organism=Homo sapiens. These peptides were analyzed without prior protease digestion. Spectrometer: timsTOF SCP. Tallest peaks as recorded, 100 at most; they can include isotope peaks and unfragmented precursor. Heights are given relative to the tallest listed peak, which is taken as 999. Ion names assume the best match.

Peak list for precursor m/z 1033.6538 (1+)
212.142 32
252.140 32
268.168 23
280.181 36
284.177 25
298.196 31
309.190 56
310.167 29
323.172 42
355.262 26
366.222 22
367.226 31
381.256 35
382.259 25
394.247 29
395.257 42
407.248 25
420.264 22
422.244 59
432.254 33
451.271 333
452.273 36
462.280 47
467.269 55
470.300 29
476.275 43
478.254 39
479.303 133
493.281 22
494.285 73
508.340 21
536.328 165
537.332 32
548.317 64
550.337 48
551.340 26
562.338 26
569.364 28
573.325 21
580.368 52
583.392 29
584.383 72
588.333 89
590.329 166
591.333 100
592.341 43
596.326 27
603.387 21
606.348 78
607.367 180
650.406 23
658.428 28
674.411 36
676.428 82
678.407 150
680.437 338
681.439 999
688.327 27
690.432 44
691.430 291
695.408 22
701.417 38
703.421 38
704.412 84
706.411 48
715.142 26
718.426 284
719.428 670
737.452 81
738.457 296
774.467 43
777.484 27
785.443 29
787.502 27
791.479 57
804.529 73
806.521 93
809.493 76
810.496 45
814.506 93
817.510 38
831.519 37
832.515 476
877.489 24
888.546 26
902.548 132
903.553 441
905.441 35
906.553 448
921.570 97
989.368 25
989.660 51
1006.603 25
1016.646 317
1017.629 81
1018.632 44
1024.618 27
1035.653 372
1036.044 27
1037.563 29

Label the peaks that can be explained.
b5+: 451.271
b5+ isotope: 452.273
b6+: 548.317
y6+: 583.392
b7-NH3+: 588.333
y7+: 680.437
a8+: 690.432
b8-NH3+: 701.417
b8+: 718.426
y8+: 737.452
b9-NH3+: 814.506
b9+: 831.519
b10+: 902.548
p-NH3+: 1016.646

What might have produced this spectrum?
#1 KPAGPPGILAL | 0.99

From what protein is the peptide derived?
Myosin-9 (MYH9, P35579), residues 517 to 527.

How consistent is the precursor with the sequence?
Expected m/z 1033.6404; deviation +12.9 ppm.

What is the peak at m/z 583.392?
Assignment for m/z 583.392: y6+, i.e. the last 6 residues (PGILAL), charge 1+.